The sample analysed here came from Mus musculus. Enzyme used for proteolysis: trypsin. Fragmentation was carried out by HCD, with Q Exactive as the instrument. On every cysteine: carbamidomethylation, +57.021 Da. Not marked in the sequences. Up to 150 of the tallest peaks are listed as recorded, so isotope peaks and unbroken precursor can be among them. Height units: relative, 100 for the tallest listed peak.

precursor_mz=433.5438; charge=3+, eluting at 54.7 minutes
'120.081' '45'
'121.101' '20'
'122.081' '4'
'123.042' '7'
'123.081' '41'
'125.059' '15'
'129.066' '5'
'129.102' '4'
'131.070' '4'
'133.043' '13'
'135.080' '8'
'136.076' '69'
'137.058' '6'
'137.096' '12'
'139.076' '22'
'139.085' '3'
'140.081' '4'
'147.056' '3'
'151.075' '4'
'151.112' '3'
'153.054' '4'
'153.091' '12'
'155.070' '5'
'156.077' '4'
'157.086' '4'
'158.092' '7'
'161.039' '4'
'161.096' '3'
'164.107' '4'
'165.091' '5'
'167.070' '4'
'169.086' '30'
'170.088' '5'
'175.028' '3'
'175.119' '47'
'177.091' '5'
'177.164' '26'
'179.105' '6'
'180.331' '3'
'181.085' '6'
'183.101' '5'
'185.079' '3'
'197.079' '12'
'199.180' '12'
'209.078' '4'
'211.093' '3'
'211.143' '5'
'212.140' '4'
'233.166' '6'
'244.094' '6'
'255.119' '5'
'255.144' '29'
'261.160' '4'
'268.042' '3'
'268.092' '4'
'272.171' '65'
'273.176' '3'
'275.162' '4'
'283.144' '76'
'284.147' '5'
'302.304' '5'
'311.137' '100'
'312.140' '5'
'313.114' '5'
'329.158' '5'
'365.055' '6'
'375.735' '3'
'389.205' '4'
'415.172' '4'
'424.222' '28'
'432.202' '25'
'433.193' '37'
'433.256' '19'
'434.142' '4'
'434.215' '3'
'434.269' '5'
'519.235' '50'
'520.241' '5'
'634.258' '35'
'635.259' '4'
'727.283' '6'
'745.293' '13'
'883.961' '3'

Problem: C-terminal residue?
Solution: Arginine, i.e. R.

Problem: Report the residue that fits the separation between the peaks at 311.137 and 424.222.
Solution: Gap 113.085: leucine or isoleucine (L/I), residue mass 113.084.

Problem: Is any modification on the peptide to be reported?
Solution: No reportable modification.

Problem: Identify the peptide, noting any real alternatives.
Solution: {"YFIIQDSCPR": "99%"}

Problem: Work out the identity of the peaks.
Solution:
y1 +R 175.119
y2 +P 272.171
y4 +SC 519.235
y5 +D 634.258
b2 +YF 311.137
b3 +I 424.222
y1-NH3 158.092
y2-NH3 255.144
y3-NH3 415.172
y6-NH3 745.293
a2 283.144
internal FI-CO 233.166
internal QD 244.094
internal FI 261.160
Imm-F 120.081
Imm-C(cam) 133.043
Imm-Y 136.076
y2 isotope 273.176
a2 isotope 284.147
b2 isotope 312.140
y4 isotope 520.241
y5 isotope 635.259